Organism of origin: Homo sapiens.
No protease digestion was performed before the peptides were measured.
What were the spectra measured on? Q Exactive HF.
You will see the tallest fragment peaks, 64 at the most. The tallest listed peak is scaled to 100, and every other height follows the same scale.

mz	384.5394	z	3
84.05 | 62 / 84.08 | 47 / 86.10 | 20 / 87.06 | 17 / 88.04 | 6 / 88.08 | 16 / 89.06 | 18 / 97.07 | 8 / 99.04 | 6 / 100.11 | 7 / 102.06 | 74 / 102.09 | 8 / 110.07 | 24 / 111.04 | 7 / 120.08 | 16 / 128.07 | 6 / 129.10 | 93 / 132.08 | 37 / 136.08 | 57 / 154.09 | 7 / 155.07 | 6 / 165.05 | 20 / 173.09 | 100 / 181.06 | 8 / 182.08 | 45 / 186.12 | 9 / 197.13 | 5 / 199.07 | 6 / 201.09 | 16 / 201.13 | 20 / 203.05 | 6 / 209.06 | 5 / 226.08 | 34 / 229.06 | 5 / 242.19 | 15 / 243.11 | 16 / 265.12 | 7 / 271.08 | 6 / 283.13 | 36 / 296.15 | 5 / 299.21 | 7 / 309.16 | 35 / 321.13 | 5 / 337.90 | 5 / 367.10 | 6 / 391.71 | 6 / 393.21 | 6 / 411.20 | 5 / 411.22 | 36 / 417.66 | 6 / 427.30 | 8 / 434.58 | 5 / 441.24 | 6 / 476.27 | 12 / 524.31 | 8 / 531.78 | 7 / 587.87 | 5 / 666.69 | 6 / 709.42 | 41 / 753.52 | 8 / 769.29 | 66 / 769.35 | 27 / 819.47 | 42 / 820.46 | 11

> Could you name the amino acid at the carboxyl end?
Y, tyrosine.

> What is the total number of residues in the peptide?
The peptide is 10 residues long.

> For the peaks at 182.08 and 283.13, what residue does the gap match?
gap=101.05; residue=threonine (T); residue mass=101.05

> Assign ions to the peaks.
182.08 -> y1, 283.13 -> y2, 411.22 -> y3, 524.31 -> y4, 709.42 -> y6, 476.27 -> y8 2+, 201.09 -> b2, 265.12 -> y2-H2O, 393.21 -> y3-H2O, 819.47 -> y7-H2O, 820.46 -> y7-NH3, 531.78 -> y9-H2O 2+, 173.09 -> a2, 299.21 -> internal GKI, 427.30 -> internal GKIK, 84.05 -> E-H2O immonium, 84.08 -> K-NH3 immonium, 86.10 -> L/I immonium, 87.06 -> N immonium, 102.06 -> E immonium, 136.08 -> Y immonium

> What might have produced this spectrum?
AENQGKIKTY
ID confidence: high
Could also be: nothing close